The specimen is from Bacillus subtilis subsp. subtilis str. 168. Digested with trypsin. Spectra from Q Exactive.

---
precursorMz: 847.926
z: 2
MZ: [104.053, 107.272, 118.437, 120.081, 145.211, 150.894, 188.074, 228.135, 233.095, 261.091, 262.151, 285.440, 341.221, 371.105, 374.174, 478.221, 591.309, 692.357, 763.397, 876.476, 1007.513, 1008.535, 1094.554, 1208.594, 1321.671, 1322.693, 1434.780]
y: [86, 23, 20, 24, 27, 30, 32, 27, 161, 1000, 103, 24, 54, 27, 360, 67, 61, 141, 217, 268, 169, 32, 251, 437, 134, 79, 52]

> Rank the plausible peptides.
{"MEILNSMLATLSESR": "almost certain, 99%"}

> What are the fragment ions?
- 262.151: y2
- 478.221: y4
- 591.309: y5
- 692.357: y6
- 763.397: y7
- 876.476: y8
- 1007.513: y9
- 1094.554: y10
- 1208.594: y11
- 1321.671: y12
- 1434.780: y13
- 261.091: b2
- 374.174: b3
- 233.095: a2
- 228.135: LN internal
- 341.221: ILN internal
- 104.053: immonium M

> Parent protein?
Polyribonucleotide nucleotidyltransferase (pnp, P50849), residues 532 to 546.

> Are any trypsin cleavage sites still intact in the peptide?
Missed cleavages: none.